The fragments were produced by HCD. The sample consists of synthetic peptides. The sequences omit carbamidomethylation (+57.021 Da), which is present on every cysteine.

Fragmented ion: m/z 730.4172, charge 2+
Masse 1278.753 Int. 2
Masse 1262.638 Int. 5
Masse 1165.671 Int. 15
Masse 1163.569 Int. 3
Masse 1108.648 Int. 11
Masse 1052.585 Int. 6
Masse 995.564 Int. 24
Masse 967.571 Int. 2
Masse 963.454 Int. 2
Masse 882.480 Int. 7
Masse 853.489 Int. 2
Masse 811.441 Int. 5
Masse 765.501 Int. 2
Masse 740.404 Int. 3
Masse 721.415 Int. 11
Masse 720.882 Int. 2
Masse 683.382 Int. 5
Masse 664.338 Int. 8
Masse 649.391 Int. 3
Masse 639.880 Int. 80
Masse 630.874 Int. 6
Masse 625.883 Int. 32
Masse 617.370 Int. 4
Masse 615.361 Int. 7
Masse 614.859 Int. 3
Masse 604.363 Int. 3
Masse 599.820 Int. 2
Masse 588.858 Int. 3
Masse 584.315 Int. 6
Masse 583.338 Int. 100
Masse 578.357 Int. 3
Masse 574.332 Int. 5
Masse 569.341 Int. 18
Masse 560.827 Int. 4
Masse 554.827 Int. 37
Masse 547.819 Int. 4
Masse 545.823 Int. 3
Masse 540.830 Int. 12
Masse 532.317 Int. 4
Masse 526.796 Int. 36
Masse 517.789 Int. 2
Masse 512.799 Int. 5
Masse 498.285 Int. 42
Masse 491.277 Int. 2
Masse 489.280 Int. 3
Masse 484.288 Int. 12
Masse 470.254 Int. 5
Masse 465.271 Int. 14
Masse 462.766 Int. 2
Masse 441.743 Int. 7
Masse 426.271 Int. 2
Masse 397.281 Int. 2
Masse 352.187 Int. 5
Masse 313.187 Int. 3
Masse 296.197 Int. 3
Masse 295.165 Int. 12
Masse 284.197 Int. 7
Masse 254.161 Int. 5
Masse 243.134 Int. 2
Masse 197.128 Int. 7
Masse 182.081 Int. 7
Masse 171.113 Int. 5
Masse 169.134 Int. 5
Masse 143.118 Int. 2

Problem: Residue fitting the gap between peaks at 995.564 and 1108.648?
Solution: Taking the difference yields 113.084, in agreement with leucine or isoleucine (L/I), residue mass 113.084.

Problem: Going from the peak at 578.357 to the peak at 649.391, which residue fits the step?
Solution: The residue matching the gap of 71.034 is alanine (A), residue mass 71.037.

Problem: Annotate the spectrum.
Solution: 583.338 b12++; 639.880 b13++; 498.285 b10++; 554.827 b11++; 995.564 b10; 1165.671 b12; 465.271 y4; 295.165 y2; 1108.648 b11; 721.415 precursor-H2O++; 284.197 int ILG; 182.081 y1; 882.480 b9; 441.743 b9++; 630.874 b13-H2O++; 584.315 b5; 254.161 b2; 811.441 b8; 574.332 b12-H2O++; 352.187 y3; 683.382 b6; 171.113 int LG; 545.823 b11-H2O++; 578.357 y5; 489.280 b10-H2O++; 313.187 int PSK; 649.391 y6; 740.404 b7; 967.571 a10; 143.118 int LG-CO; 397.281 int ILGL; 1278.753 b13

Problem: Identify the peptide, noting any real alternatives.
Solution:
#1 RPSKDVGAAILGLY [0.99]